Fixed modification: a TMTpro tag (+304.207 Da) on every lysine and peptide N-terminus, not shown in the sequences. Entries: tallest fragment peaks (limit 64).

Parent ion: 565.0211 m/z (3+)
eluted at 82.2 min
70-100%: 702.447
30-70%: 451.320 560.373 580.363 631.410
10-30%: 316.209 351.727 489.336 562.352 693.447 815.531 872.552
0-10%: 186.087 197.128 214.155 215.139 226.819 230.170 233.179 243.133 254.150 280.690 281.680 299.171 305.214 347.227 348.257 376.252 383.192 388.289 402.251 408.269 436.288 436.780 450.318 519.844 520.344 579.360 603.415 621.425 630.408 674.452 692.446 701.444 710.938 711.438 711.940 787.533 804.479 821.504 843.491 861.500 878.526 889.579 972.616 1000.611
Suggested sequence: ALAAALGQIEK (prob. 99%)
Elemental formula: C64[13C]14H135N15[15N]4O21 | Monoisotopic mass: 1692.0431 Da | Error: -1.0 ppm | Explained intensity: 81% | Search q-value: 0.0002 | Order not shown by the fragments: none
Fragment assignments: 186.087 = internal-GQ; 215.139 = internal-IE-CO; 243.133 = internal-IE; 281.680 = y2-H2O++; 299.171 = internal-LGQ; 305.214 = whole tag; 347.227 = y3++; 348.257 = a1; 376.252 = b1; 402.251 = y4-H2O++; 451.320 = y1; 489.336 = b2; 560.373 = b3; 562.352 = y2-H2O; 580.363 = y2; 603.415 = a4; 631.410 = b4; 674.452 = a5; 693.447 = y3; 702.447 = b5; 787.533 = a6; 804.479 = y4-NH3; 815.531 = b6; 821.504 = y4; 861.500 = y5-NH3; 872.552 = b7; 878.526 = y5; 972.616 = a8; 1000.611 = b8

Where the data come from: Proteolysis was carried out with trypsin. What were the spectra measured on? Orbitrap Fusion Lumos.